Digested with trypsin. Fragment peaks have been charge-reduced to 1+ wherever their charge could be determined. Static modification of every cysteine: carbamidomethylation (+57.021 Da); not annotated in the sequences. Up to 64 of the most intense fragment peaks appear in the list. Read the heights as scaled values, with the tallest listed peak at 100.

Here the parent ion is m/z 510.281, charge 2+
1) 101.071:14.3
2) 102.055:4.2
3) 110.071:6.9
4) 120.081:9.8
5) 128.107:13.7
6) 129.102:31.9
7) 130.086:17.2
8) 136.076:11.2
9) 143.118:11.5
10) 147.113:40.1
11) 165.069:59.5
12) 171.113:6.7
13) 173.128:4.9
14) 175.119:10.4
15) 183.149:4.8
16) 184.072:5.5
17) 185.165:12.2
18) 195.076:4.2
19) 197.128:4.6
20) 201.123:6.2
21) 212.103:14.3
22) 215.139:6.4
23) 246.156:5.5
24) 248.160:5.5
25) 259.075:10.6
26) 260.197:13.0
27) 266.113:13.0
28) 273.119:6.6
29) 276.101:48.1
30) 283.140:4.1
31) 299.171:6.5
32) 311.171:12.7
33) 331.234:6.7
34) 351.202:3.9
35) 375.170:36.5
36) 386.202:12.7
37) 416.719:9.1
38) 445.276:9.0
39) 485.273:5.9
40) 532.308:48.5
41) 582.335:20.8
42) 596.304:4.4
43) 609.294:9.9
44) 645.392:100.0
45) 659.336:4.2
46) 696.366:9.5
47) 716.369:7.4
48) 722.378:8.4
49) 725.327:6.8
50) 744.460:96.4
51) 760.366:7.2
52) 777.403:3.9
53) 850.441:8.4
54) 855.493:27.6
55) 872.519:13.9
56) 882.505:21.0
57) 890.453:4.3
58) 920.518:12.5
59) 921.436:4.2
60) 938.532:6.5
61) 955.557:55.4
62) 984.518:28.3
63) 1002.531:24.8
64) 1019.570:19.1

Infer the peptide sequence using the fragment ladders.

Precursor m/z 510.281, charge 2+, neutral mass 1018.547 Da.

Series: y; read from: C-terminus; start: water plus a proton (19.018):
y1 147.113: +128.095 = K
y2 260.197: +113.084 = L/I
y3 331.234: +71.037 = A
y4 445.276: +114.042 = N
y5 532.308: +87.032 = S
y6 645.392: +113.084 = L/I
y7 744.460: +99.068 = V
y8 872.519: +128.059 = Q
From the end of the y ladder to the whole peptide (MH+): 147.04 = M(+15.99)

b ions in order from the N-terminus, measured from a proton (1.007):
b2 276.101: +275.094 = a gap that could be M(+15.99) + Q
b3 375.170: +99.069 = V
b? 760.366: +385.196 = a gap, not read here
Final b -> MH+ less water: 241.18 = a gap that could be K + L/I

So the match is M[+15.9949]QVLSNALK, and its mass works out to 1018.548 Da. Telling L from I takes more than these masses.

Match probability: 99%
Fragment annotation:
  147.113 y1+
  260.197 y2+
  331.234 y3+
  445.276 y4+
  532.308 y5+
  645.392 y6+
  744.460 y7+
  872.519 y8+
  276.101 b2+
  375.170 b3+
  760.366 b7+
  129.102 y1-H2O+
  130.086 y1-NH3+
  855.493 y8-NH3+
  212.103 b2-CH4SO+
  259.075 b2-NH3+
  311.171 b3-CH4SO+
  696.366 b7-CH4SO+
  173.128 int(LS-CO)
  201.123 int(LS)
  273.119 int(SNA)
  299.171 int(NAL)
  386.202 int(LSNA)
  101.071 Q immonium